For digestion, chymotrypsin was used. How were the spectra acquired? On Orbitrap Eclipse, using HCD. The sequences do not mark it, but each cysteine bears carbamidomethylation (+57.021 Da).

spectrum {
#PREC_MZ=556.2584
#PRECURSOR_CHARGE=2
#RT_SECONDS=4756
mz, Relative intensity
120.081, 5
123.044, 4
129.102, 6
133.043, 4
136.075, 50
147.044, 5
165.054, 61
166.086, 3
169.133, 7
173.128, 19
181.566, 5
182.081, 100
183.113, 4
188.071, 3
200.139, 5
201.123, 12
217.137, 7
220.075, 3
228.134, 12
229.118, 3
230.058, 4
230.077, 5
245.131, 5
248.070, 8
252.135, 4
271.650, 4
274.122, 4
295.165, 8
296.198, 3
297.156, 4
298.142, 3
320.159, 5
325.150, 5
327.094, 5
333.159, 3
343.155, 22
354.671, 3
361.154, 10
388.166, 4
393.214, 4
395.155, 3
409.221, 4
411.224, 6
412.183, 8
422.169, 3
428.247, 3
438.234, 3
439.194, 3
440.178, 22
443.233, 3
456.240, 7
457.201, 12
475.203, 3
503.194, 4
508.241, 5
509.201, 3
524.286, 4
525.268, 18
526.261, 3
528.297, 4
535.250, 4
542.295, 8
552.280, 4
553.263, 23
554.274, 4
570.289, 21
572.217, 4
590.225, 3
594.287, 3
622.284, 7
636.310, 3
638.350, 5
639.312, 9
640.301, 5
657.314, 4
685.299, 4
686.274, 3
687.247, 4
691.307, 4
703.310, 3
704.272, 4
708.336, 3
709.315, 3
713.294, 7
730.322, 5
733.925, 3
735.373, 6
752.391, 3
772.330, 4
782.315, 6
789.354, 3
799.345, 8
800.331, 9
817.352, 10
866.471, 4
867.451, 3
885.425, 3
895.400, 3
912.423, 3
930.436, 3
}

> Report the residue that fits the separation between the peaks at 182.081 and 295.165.
The observed gap, 113.084, agrees with the residue mass of leucine or isoleucine (L/I), 113.084.

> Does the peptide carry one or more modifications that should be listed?
No, none to report.

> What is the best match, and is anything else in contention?
GGLDNICSIY
Assignment confidence: very strong, 99%

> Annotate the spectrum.
imm. C(cam) 133.04
imm. Y 136.08
internal SI-CO 173.13
y1 182.08
internal SI-H2O 183.11
a3 200.14
internal SI 201.12
internal CS-CO 220.08
b3 228.13
internal LD 229.12
internal CS-H2O 230.06
internal DN 230.08
internal CS 248.07
internal IC 274.12
y2 295.17
b4-H2O 325.15
internal ICS 361.15
internal NIC 388.17
b5-H2O 439.19
b5-NH3 440.18
b5 457.20
internal DNIC 503.19
a6 542.30
b6-H2O 552.28
b6-NH3 553.26
b6 570.29
b7-NH3 713.29
b7 730.32
a8 789.35
b8-H2O 799.35
b8-NH3 800.33
b8 817.35
b9-H2O 912.42
b9 930.44

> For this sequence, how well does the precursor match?
A theoretical m/z of 556.2581 puts the error at +0.6 ppm.